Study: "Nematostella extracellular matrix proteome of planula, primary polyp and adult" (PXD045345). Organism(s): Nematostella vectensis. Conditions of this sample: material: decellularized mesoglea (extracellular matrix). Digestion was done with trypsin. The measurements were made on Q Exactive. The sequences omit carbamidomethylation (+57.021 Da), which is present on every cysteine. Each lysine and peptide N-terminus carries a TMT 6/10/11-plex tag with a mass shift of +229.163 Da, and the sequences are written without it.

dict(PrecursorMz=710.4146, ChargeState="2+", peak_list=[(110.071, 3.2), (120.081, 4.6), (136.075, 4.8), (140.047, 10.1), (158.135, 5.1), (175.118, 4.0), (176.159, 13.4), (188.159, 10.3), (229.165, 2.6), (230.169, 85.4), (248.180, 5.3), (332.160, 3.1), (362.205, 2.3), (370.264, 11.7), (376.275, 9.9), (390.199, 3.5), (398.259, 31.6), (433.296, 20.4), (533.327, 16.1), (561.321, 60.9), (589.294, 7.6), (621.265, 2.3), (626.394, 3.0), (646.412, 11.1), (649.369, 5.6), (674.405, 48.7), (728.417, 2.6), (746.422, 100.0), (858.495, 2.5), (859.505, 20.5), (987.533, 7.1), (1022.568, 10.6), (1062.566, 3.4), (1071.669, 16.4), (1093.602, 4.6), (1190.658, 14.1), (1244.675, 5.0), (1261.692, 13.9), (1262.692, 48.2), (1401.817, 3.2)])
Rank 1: PAYLPSEGK [0.99]
Mods: only the fixed ones
Elemental formula: C60[13C]8H108N12[15N]2O18
Explained intensity: 71%
Precursor neutral mass: 1418.815 Da
Fragment assignments: 376.275 is y1, 433.296 is y2, 649.369 is y4, 746.422 is y5, 859.505 is y6, 1022.568 is y7, 1093.602 is y8, 398.259 is b2, 561.321 is b3, 674.405 is b4, 858.495 is b6, 987.533 is b7, 728.417 is y5-H2O, 370.264 is a2, 533.327 is a3, 646.412 is a4, 136.075 is Y immonium, 230.169 is whole tag